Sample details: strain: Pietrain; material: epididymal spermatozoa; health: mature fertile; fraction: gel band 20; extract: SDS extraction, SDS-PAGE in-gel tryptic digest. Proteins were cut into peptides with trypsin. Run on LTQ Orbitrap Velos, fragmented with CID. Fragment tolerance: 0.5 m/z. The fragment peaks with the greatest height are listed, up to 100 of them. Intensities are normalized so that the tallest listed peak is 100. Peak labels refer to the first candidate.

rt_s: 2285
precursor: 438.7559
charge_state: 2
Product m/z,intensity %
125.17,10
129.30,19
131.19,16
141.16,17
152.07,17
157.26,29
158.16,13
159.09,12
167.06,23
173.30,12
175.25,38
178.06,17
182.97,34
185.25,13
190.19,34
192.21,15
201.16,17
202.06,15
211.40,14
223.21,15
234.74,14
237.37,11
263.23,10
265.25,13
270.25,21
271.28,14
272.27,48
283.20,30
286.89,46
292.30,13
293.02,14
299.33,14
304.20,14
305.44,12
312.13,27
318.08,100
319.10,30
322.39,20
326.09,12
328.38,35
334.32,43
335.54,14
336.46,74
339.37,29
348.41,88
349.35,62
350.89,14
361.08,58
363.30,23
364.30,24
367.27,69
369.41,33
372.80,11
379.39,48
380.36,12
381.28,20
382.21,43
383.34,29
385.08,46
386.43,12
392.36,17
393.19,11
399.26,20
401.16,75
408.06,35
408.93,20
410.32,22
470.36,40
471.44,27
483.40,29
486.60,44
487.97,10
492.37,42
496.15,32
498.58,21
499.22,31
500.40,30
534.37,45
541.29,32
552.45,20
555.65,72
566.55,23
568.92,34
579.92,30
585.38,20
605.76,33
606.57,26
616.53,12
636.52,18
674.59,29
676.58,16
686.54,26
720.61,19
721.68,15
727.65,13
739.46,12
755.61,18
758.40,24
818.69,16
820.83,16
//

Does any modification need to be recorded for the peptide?
No.

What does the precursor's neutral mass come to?
875.497 Da. Working: subtract the proton mass 1.00728 from the m/z, then multiply by 2.

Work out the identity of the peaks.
{"y1 +R": 175.25, "y2 +F": 322.39, "y3 +G": 379.39, "y4 +L": 492.37, "y5 +L": 605.76, "y6 +D": 720.61, "y6++": 361.08, "b2 +RD": 272.27, "y1-H2O": 157.26, "b3-H2O": 367.27, "a1": 129.30, "y3 isotope": 380.36}

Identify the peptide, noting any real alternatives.
RDLLGFR
ID confidence: 0.95

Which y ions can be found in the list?
y1, y2, y3, y4, y5 and y6.

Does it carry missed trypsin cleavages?
1 left uncut: after R1.

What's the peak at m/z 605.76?
The peak at m/z 605.76 belongs to y5, i.e. the last 5 residues (LLGFR), charge 1+.

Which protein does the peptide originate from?
Vacuolar protein sorting-associated protein 16 homolog (A0A8D0ZX93), residues 40 to 46; number of other genes with the same peptide: 7.